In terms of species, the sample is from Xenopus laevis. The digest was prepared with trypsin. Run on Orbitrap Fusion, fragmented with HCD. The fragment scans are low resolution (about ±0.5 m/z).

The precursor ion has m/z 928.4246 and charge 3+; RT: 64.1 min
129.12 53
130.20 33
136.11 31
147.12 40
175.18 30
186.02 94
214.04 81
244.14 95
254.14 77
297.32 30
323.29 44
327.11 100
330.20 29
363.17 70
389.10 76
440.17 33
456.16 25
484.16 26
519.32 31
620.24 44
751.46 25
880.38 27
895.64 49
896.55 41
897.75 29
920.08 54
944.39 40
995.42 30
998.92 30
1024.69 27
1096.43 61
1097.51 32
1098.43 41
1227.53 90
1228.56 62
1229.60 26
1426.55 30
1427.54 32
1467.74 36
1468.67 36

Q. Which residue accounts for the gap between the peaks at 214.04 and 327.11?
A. gap=113.07; residue=leucine or isoleucine (L/I); residue mass=113.08

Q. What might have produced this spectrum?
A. NVLIESMQQSQVDSQTDEMTGVSEK (confident)

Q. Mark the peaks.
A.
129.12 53 y1-H2O
130.20 33 unknown
136.11 31 unknown
147.12 40 y1
175.18 30 unknown
186.02 94 a2
214.04 81 b2
244.14 95 unknown
254.14 77 unknown
297.32 30 unknown
323.29 44 unknown
327.11 100 b3
330.20 29 unknown
363.17 70 y3
389.10 76 unknown
440.17 33 b4
456.16 25 unknown
484.16 26 unknown
519.32 31 y5
620.24 44 y6
751.46 25 y7
880.38 27 y8
895.64 49 unknown
896.55 41 unknown
897.75 29 unknown
920.08 54 unknown
944.39 40 unknown
995.42 30 y9
998.92 30 y18(2+)
1024.69 27 unknown
1096.43 61 y10
1097.51 32 y10 13C
1098.43 41 unknown
1227.53 90 unknown
1228.56 62 unknown
1229.60 26 unknown
1426.55 30 y13
1427.54 32 y13 13C
1467.74 36 unknown
1468.67 36 unknown

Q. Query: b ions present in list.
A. b2, b3 and b4.

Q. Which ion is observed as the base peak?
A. m/z 327.11: b3, the first 3 residues (NVL), charge 1+.

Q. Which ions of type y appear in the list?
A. y1, y3, y5, y6, y7, y8, y9, y10, y13 and y18.

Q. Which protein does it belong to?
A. General vesicular transport factor p115 (uso1.L, A0A1L8HV92), residues 764 to 788.